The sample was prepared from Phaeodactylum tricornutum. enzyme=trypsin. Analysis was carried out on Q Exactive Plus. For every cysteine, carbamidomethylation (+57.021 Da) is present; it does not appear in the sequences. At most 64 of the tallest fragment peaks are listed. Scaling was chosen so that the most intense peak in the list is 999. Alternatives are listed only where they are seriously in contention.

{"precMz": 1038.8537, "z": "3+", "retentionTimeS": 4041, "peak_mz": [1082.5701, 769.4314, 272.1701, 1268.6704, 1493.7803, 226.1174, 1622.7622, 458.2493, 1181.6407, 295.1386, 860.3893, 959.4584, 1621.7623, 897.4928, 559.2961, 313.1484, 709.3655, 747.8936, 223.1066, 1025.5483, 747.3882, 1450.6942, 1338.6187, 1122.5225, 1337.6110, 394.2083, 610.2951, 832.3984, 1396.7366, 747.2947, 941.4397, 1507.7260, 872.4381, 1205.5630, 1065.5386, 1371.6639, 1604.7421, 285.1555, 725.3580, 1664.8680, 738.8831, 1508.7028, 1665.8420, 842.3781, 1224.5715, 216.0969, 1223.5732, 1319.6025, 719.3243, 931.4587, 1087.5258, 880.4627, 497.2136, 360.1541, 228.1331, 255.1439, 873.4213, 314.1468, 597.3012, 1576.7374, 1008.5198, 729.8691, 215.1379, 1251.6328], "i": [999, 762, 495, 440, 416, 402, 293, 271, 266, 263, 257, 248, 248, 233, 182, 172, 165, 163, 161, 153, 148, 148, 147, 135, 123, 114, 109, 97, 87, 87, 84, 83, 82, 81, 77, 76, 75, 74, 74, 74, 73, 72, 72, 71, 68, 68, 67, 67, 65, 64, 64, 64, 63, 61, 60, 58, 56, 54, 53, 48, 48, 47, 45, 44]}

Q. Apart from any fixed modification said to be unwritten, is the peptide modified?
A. No modification to report.

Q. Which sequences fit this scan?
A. SYPFDHIVYTNIGNPQSVGQQPLTWPR (confidence 99%)

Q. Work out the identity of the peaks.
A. {"y2": 272.1701, "y3": 458.2493, "y4": 559.2961, "y6": 769.4314, "y7": 897.4928, "y8": 1025.5483, "y9": 1082.5701, "y10": 1181.6407, "y11": 1268.6704, "y12": 1396.7366, "y13": 1493.7803, "y13++": 747.3882, "b7": 860.3893, "b8": 959.4584, "b9": 1122.5225, "b10": 1223.5732, "b11": 1337.6110, "b12": 1450.6942, "b13": 1507.7260, "b14": 1621.7623, "y2-NH3": 255.1439, "y7-NH3": 880.4627, "y8-NH3": 1008.5198, "y9-NH3": 1065.5386, "y11-NH3": 1251.6328, "y13-NH3++": 738.8831, "b7-H2O": 842.3781, "b8-H2O": 941.4397, "b10-H2O": 1205.5630, "b11-H2O": 1319.6025, "b14-NH3": 1604.7421, "a2": 223.1066, "a7": 832.3984, "a8": 931.4587, "int. LT": 215.1379, "int. TN": 216.0969, "int. PQ": 226.1174, "int. NI": 228.1331, "int. NIG": 285.1555, "int. PQS-H2O": 295.1386, "int. PQS": 313.1484, "int. GQQ": 314.1468, "int. PFD": 360.1541, "int. PFDH": 497.2136, "int. PQSVGQ": 597.3012, "int. PFDHI": 610.2951, "int. PFDHIV": 709.3655, "y13++ M+1": 747.8936, "b10 M+1": 1224.5715, "b11 M+1": 1338.6187, "b14 M+1": 1622.7622}

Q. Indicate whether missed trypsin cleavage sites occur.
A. None present.

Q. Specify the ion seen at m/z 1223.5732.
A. For m/z 1223.5732, the assignment is b10: the first 10 residues (SYPFDHIVYT), charge 1+.

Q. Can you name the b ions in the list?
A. b7, b8, b9, b10, b11, b12, b13 and b14.